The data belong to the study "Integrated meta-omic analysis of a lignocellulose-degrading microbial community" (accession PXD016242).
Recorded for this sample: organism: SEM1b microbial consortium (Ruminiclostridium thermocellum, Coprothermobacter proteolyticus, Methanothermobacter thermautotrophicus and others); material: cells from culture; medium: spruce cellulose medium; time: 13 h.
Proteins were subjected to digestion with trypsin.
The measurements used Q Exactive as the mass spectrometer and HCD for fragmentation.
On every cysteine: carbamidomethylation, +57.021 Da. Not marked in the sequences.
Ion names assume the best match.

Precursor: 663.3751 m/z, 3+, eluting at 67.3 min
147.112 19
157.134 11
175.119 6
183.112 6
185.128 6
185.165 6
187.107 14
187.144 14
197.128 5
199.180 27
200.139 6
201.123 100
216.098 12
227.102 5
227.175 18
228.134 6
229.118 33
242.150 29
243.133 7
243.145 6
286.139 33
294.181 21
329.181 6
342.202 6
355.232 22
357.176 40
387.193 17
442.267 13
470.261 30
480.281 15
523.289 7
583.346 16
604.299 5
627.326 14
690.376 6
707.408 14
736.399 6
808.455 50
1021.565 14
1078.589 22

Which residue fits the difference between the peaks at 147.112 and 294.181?
The gap is 147.069, which matches phenylalanine (F), residue mass 147.068.

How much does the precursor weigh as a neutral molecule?
Evaluating 3 × (m/z − 1.00728) gives 1987.103 Da.

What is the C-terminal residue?
K, that is, lysine.

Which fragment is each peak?
a2: 201.123
y7: 808.455
b4: 357.176
b3: 286.139
b2: 229.118
b5: 470.261
internal IGA: 242.150
internal IL-CO: 199.180
internal IGAI: 355.232
y11: 1078.589
y2: 294.181
y1: 147.112
internal IL: 227.175
b6: 583.346
y4: 480.281
y10: 1021.565
y6: 707.408
internal SV: 187.107
a5: 442.267
internal TN: 216.098
internal AI-CO: 157.134
internal LID: 342.202
y6-NH3: 690.376
internal AI: 185.128
a4: 329.181
internal NI: 228.134
internal NI-CO: 200.139
y3^2: 197.128

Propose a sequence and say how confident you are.
DIGAILIDVGGGVTNISVFK (confidence 99%)

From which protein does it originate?
Cell division protein FtsA (ftsA, A3DCK3, Acetivibrio thermocellus), residues 200 to 219.